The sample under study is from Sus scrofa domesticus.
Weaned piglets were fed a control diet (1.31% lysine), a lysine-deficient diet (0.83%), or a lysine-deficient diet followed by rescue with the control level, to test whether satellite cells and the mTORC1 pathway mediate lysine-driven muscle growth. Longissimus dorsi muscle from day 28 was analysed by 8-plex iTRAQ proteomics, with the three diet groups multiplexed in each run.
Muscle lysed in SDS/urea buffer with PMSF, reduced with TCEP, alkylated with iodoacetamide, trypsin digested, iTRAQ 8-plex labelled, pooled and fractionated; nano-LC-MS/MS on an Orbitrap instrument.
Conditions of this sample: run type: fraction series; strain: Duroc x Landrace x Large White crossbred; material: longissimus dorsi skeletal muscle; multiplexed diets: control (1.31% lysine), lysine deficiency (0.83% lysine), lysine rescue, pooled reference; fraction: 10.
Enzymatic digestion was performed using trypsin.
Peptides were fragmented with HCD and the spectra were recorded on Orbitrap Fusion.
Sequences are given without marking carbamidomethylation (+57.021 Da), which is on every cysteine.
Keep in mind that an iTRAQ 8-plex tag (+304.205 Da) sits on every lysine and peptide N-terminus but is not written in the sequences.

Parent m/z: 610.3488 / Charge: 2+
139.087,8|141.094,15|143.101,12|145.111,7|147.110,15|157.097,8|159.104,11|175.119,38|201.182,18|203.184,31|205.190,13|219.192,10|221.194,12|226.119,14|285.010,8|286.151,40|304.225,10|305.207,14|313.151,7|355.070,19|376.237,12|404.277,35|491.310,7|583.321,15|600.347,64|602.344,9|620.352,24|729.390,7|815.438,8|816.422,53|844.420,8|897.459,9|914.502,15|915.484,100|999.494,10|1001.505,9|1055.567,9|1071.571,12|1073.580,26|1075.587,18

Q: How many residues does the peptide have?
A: Peptide length = 8 residues.

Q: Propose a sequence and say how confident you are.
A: VSEPQSIR (confidence 0.95)

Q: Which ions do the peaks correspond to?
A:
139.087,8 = ?|141.094,15 = ?|143.101,12 = ?|145.111,7 = ?|147.110,15 = ?|157.097,8 = ?|159.104,11 = ?|175.119,38 = y1+|201.182,18 = ?|203.184,31 = ?|205.190,13 = ?|219.192,10 = ?|221.194,12 = ?|226.119,14 = internal-PQ|285.010,8 = ?|286.151,40 = ?|304.225,10 = ?|305.207,14 = ?|313.151,7 = internal-PQS|355.070,19 = ?|376.237,12 = ?|404.277,35 = b1+|491.310,7 = b2+|583.321,15 = y5-NH3+|600.347,64 = y5+|602.344,9 = b3-H2O+|620.352,24 = b3+|729.390,7 = y6+|815.438,8 = ?|816.422,53 = y7+|844.420,8 = ?|897.459,9 = ?|914.502,15 = ?|915.484,100 = ?|999.494,10 = ?|1001.505,9 = ?|1055.567,9 = ?|1071.571,12 = ?|1073.580,26 = ?|1075.587,18 = ?

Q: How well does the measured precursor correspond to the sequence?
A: Theory gives m/z 610.3510; the error is then -3.7 ppm.

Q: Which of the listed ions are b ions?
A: b1, b2 and b3.

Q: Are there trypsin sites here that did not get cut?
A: None present.